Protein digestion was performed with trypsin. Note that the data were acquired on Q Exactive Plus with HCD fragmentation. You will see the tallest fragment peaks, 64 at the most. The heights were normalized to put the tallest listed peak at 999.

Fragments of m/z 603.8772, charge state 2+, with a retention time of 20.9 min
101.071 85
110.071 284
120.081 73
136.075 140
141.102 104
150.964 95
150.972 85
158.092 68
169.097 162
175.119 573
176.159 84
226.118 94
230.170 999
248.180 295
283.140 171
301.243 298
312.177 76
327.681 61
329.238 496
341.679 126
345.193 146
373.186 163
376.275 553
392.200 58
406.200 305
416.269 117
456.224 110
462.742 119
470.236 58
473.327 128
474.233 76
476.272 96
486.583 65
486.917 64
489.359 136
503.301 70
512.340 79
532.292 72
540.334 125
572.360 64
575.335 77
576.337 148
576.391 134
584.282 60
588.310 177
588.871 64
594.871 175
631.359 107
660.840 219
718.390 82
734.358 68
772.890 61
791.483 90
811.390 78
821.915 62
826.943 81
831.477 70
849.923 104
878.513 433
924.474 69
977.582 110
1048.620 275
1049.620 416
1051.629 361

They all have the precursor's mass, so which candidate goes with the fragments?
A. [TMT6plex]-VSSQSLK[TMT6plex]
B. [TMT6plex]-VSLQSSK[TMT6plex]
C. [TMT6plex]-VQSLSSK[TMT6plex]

Choose A, [TMT6plex]-VSSQSLK[TMT6plex].

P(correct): 99%
Peak identities:
101.071	Imm-Q
230.170	whole tag
301.243	a1
329.238	b1
376.275	y1
416.269	b2
489.359	y2
503.301	b3
576.391	y3
594.871	p-H2O²⁺
631.359	b4
718.390	b5
791.483	y5
831.477	b6
878.513	y6